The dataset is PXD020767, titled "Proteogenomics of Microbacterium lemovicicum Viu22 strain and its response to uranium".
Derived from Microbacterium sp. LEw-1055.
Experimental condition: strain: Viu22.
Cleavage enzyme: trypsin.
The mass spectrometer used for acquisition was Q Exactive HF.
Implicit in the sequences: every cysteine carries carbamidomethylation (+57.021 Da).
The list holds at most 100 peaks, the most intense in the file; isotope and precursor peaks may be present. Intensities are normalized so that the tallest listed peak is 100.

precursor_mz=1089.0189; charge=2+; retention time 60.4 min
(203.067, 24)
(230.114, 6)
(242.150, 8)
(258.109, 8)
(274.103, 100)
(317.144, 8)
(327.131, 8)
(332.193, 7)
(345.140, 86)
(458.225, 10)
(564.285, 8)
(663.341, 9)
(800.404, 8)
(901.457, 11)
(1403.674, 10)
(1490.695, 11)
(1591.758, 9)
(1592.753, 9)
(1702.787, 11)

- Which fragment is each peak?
  y3 +NAK = 332.193; y5 +TM = 564.285; y6 +V = 663.341; y7 +H = 800.404; y8 +T = 901.457; y13 = 1403.674; y14 +S = 1490.695; y15 +T = 1591.758; b2 +SD = 203.067; b3 +A = 274.103; b4 +A = 345.140; b5 +I = 458.225; y16-NH3 = 1702.787; b4-H2O = 327.131; a4 = 317.144; QT internal = 230.114; IQ internal = 242.150; DAA internal = 258.109; y15 M+1 = 1592.753

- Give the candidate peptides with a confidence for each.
  SDAAIQTSGGTTWTHVTMNAK - 99%